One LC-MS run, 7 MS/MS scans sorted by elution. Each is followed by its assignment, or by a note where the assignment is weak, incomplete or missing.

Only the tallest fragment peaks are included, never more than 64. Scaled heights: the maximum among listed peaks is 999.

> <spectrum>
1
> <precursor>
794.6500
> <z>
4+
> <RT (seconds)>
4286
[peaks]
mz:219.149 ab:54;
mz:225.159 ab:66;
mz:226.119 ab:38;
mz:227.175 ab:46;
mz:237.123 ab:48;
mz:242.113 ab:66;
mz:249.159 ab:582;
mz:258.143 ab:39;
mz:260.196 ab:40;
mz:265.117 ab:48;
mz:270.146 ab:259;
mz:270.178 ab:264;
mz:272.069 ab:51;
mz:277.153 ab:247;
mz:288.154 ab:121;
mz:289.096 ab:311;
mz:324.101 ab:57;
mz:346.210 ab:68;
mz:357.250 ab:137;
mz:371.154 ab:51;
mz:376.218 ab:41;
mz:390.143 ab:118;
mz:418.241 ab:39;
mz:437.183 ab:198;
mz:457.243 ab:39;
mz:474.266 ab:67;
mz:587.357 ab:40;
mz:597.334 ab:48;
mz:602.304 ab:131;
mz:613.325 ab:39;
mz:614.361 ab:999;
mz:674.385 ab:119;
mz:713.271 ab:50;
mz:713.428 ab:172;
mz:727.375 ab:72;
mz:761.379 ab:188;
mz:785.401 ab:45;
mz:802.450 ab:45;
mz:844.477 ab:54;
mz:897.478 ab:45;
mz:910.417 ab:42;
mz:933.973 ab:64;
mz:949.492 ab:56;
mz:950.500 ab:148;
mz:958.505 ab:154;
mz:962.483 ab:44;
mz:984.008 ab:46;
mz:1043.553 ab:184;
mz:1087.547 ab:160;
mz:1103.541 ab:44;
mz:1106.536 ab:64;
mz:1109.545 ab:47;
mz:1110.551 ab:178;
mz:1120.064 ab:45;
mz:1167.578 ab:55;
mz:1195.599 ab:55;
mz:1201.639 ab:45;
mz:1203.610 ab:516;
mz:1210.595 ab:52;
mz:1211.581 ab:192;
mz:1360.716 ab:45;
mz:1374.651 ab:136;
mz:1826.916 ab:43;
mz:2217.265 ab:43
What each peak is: 249.16 = a2+ | 258.14 = internal SAV | 277.15 = b2+ | 289.10 = internal C[Carbamidomethyl]Q | 324.10 = internal YC[Carbamidomethyl] | 390.14 = internal C[Carbamidomethyl]QT | 418.24 = y3+ | 437.18 = b3+ | 597.33 = y5-NH3+ | 614.36 = y5+ | 713.43 = y6+ | 844.48 = y7+ | 933.97 = y17++ | 958.51 = y8+ | 962.48 = b28+++ | 1087.55 = y9+ | 1110.55 = y22-H2O++ | 1167.58 = y23-NH3++ | 1195.60 = y24-H2O++
Best hit: LYC[Carbamidomethyl]QTTGLGGSAVAGHASDKIENMVPVKDR selected as M+1 [90%]
Cleavages seen: 10 of 29
Species: Homo sapiens

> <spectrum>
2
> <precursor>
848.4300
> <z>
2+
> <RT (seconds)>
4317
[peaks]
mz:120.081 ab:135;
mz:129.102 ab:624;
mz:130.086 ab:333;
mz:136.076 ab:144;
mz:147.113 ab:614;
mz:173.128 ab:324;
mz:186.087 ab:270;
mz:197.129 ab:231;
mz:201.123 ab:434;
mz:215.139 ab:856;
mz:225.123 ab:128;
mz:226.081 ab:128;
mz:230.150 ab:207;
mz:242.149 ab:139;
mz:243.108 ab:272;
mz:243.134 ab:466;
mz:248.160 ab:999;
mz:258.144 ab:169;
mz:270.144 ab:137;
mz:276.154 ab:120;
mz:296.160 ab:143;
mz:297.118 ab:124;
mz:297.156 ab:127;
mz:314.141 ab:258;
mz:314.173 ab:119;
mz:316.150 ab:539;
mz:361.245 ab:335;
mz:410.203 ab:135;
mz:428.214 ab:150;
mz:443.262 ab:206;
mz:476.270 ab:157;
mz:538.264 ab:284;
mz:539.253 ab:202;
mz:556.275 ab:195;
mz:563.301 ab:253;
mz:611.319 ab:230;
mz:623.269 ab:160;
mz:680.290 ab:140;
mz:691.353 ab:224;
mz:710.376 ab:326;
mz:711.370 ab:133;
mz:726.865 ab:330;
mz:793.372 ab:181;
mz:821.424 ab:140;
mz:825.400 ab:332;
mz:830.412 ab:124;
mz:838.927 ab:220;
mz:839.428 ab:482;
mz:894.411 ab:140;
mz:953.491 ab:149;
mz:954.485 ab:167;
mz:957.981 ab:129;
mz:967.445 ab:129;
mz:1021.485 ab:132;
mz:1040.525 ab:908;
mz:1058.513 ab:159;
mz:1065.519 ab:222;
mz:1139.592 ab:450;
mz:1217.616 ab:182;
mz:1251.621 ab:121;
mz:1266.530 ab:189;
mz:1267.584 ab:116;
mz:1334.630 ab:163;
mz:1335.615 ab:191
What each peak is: 120.08 = F immonium | 129.10 = y1-H2O+ | 130.09 = y1-NH3+ | 147.11 = y1+ | 186.09 = internal AN | 215.14 = a2+ | 225.12 = b2-H2O+ | 230.15 = y2-H2O+ | 243.11 = internal NQ | 243.13 = b2+ | 248.16 = y2+ | 296.16 = b3-H2O+ | 314.17 = b3+ | 316.15 = internal SDI | 361.25 = y3+ | 410.20 = b4-H2O+ | 428.21 = b4+ | 443.26 = internal QVSK | 476.27 = y4+ | 538.26 = b5-H2O+ | 539.25 = b5-NH3+ | 556.28 = b5+ | 563.30 = y5+ | 691.35 = y12++ | 710.38 = y6+ | 726.87 = y13++ | 825.40 = y7+ | 838.93 = prec-H2O++ | 839.43 = prec-NH3++ | 953.49 = y8+ | 1040.53 = y9+ | 1139.59 = y10+ | 1334.63 = b12+
Best hit: ELANQVSKDFSDITK selected as M+1 [90%]
Cleavages seen: 13 of 14
Species: Homo sapiens

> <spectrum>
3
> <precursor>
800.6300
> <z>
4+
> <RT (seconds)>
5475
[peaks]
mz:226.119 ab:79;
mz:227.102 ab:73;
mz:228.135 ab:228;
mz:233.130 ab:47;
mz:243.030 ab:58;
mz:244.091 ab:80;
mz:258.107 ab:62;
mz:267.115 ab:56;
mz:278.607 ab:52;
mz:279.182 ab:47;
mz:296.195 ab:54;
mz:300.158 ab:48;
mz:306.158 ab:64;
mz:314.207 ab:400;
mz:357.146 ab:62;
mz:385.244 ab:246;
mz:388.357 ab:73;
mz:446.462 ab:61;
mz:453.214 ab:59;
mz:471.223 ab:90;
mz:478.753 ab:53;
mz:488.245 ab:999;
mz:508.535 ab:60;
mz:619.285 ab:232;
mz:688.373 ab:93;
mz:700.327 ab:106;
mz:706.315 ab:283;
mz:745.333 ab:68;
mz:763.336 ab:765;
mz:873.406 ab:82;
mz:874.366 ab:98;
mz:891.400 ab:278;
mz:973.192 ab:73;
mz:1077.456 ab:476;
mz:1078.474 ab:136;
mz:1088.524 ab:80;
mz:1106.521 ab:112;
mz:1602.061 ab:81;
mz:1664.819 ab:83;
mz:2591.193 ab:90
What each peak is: 226.12 = internal QP | 244.09 = internal DQ | 258.11 = internal EQ | 296.20 = b3-H2O+ | 314.21 = b3+ | 385.24 = b4+ | 471.22 = y4-NH3+ | 488.25 = y4+ | 619.29 = y5+ | 706.32 = y6+ | 745.33 = y7-H2O+ | 763.34 = y7+ | 874.37 = y8-NH3+ | 891.40 = y8+ | 1077.46 = y10+
Best hit: SLLAFDQQPAMHHSFAN[Deamidated]IIGEQGSMPSER [40%]; or SLLAFDQ[Deamidated]QPAMHHSFANIIGEQGSMPSER [20%]; or SLLAFDQQ[Deamidated]PAMHHSFANIIGEQGSMPSER [20%]; or SLLAFDQQPAMHHSFANIIGEQGSMPSER selected as M+1 [10%]
Species: Homo sapiens

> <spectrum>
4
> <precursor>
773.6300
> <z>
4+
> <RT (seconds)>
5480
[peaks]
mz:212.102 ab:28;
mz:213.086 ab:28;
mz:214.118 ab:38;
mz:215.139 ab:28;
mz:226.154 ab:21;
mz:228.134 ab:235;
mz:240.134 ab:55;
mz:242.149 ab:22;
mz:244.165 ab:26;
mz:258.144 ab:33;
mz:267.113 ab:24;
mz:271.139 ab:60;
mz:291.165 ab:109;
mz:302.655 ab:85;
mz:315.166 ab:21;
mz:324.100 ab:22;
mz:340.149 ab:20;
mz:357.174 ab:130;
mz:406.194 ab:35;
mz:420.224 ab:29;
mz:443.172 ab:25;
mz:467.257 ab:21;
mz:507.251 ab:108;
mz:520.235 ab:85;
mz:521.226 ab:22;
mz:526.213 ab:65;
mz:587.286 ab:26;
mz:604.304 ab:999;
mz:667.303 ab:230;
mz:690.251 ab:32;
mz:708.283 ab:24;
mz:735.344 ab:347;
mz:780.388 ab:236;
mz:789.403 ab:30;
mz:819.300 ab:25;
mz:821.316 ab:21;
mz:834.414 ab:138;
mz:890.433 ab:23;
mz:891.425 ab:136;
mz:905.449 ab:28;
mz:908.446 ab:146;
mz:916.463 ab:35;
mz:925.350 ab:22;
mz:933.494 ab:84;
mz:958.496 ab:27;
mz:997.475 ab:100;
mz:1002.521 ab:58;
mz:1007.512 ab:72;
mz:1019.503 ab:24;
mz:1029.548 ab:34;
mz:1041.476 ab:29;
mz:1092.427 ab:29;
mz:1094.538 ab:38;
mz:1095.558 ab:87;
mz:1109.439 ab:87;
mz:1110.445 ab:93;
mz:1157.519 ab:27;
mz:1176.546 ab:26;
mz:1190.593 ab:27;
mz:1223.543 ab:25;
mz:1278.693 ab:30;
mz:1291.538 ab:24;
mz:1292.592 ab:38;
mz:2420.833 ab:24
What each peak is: 213.09 = internal PD | 215.14 = internal TL | 228.13 = b2+ | 242.15 = internal LQ | 302.66 = y6++ | 324.10 = internal C[Carbamidomethyl]Y | 340.15 = b3-NH3+ | 357.17 = b3+ | 420.22 = y4+ | 507.25 = y5+ | 604.30 = y6+ | 735.34 = y7+ | 834.41 = y8+ | 958.50 = b17-H2O++ | 997.48 = y9+
Best hit: NLEFGLQPHKIPDTETLC[Carbamidomethyl]YVMPSSSAR selected as M+1 [60%]; or NLEFGLQ[Deamidated]PHKIPDTETLC[Carbamidomethyl]YVMPSSSAR [30%]
A deamidated peptide is hard to tell from a heavier isotope of the unmodified one.
Species: Homo sapiens

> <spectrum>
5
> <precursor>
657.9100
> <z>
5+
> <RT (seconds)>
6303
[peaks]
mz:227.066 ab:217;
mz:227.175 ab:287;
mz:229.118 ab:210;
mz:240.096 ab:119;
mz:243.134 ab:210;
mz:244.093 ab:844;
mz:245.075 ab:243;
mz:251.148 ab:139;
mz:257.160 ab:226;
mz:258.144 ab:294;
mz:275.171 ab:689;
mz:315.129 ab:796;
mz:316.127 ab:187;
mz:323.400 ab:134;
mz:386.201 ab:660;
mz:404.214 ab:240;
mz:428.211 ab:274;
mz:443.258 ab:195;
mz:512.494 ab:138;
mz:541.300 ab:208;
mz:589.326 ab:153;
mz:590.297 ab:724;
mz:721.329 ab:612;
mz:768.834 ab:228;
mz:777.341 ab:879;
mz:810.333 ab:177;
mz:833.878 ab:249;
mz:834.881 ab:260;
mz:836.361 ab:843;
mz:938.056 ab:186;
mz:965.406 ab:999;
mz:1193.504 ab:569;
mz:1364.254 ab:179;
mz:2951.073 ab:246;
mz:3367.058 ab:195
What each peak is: 227.07 = internal DE-H2O | 227.18 = internal IL | 229.12 = internal DL | 243.13 = internal LE | 244.09 = internal QD | 245.08 = internal DE | 251.15 = internal LH | 257.16 = y2-H2O+ | 258.14 = y2-NH3+ | 275.17 = y2+ | 315.13 = internal AQD | 316.13 = internal WE | 386.20 = y3-H2O+ | 404.21 = y3+ | 428.21 = internal LAQD | 443.26 = b4+ | 590.30 = y4+ | 721.33 = y5+ | 768.83 = b13-NH3++ | 777.34 = b13++ | 833.88 = b14++ | 836.36 = y6+ | 965.41 = y7+ | 1193.50 = y9+
Best hit: KKADLHDEEDEQDILLAQDLEDMWEQK selected as M+1 [75%]; or KKADLHDEEDEQDILLAQ[Deamidated]DLEDMWEQK [10%]
A deamidated peptide is hard to tell from a heavier isotope of the unmodified one.
Species: Homo sapiens

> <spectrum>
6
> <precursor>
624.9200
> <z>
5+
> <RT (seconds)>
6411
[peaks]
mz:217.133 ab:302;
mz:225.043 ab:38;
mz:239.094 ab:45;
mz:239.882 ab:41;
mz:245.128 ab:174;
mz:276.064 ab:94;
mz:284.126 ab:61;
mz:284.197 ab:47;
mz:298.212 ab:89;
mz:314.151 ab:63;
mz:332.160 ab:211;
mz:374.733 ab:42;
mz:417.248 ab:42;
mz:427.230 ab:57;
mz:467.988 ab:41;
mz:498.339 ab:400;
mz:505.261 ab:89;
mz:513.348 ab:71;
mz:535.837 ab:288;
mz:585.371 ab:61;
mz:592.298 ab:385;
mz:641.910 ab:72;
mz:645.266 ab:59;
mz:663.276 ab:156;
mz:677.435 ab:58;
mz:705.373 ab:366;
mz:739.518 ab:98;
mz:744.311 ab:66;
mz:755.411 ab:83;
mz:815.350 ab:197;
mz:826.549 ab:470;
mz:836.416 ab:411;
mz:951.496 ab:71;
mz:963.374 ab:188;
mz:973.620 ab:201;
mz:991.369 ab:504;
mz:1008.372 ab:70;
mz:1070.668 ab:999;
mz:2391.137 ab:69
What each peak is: 217.13 = internal PF-CO | 245.13 = internal PF | 276.06 = internal DC[Carbamidomethyl] | 284.20 = internal ALV | 298.21 = internal LAL | 314.15 = internal PFS-H2O | 332.16 = internal PFS | 498.34 = y4+ | 535.84 = y9++ | 585.37 = y10++ | 641.91 = y11++ | 677.44 = y12++ | 739.52 = y6+ | 826.55 = y7+ | 963.37 = a8+ | 973.62 = y8+ | 991.37 = b8+ | 1070.67 = y9+
Best hit: DGNC[Carbamidomethyl]RDC[Carbamidomethyl]IKDC[Carbamidomethyl]TSALALVPFSIKPLLR selected as M+1 [80%]; or DGN[Deamidated]C[Carbamidomethyl]RDC[Carbamidomethyl]IKDC[Carbamidomethyl]TSALALVPFSIKPLLR [5%]
A deamidated peptide is hard to tell from a heavier isotope of the unmodified one.
Species: Homo sapiens

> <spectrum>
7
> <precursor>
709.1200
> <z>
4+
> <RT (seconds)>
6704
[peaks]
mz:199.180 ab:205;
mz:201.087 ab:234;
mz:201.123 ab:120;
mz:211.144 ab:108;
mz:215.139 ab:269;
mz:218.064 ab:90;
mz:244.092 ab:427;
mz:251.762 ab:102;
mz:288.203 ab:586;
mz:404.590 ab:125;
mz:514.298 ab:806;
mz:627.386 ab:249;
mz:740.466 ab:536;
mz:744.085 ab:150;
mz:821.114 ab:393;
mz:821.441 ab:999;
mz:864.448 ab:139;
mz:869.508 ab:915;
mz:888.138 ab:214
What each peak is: 201.09 = internal AE | 211.14 = internal LP | 244.09 = b2+ | 288.20 = y2+ | 514.30 = y4+ | 627.39 = y5+ | 740.47 = y6+ | 744.09 = y18+++ | 821.11 = y21+++ | 821.44 = y21+++ isotope | 869.51 = y7+
Best hit: [Carbamyl]-EAEGSSAEYKKEIEELKELLPEIR [90%]
Cleavages seen: 8 of 23
Species: Homo sapiens

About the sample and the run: This sample is of Homo sapiens origin. Sample details: material: cultured cells; fraction: HILIC fraction 14. Digestion: trypsin. Note that fragmentation was by HCD.